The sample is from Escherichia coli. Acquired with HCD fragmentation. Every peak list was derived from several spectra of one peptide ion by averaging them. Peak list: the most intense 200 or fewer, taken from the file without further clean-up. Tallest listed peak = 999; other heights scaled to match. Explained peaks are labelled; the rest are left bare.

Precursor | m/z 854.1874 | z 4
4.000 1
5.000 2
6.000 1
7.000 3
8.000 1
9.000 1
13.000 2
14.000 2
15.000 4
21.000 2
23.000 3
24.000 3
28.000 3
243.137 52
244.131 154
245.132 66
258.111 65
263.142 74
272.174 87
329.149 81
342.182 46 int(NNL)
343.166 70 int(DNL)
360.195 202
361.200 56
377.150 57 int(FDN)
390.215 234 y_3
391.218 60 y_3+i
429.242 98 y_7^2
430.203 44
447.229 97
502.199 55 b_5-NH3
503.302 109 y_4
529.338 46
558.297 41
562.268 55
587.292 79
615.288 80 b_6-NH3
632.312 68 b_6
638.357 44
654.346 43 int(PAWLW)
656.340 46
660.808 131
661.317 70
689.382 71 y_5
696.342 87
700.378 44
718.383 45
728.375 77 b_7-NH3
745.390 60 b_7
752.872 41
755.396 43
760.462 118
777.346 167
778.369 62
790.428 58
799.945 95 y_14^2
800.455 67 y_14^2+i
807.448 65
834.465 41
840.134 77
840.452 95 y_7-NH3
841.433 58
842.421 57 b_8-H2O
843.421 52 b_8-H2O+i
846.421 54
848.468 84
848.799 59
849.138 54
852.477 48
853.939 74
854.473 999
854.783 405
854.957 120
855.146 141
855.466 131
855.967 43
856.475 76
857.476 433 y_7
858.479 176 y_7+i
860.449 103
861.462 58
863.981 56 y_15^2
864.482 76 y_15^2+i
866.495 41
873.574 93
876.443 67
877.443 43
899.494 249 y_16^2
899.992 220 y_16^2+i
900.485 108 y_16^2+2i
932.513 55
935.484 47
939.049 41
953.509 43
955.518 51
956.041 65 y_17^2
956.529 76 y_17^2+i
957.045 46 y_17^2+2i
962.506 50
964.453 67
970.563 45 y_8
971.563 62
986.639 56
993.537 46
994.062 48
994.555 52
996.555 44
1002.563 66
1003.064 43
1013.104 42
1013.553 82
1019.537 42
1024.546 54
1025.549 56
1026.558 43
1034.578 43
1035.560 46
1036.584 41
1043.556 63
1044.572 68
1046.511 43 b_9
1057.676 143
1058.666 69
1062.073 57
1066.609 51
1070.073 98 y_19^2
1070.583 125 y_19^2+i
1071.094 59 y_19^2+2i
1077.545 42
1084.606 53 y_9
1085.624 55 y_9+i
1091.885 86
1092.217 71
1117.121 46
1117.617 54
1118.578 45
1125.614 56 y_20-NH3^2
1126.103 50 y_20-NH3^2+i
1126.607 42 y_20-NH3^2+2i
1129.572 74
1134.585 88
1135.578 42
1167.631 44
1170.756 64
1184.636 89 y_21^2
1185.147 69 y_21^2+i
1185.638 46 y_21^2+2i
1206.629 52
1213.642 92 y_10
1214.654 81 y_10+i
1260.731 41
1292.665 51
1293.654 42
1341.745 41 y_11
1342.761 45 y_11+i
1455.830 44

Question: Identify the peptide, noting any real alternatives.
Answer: AAFDNLLDWTQNNLAQGSLKENLPAWLWGK
P(correct): 0.99
Alternatives: none

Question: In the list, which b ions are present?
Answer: b6, b7 and b9.

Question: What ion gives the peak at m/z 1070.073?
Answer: The peak at m/z 1070.073 is the ion y_19^2, which here means the last 19 residues (NNLAQGSLKENLPAWLWGK), charge 2+.

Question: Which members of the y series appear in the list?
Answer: y3, y4, y5, y7, y8, y9, y10, y11, y14, y15, y16, y17, y19 and y21.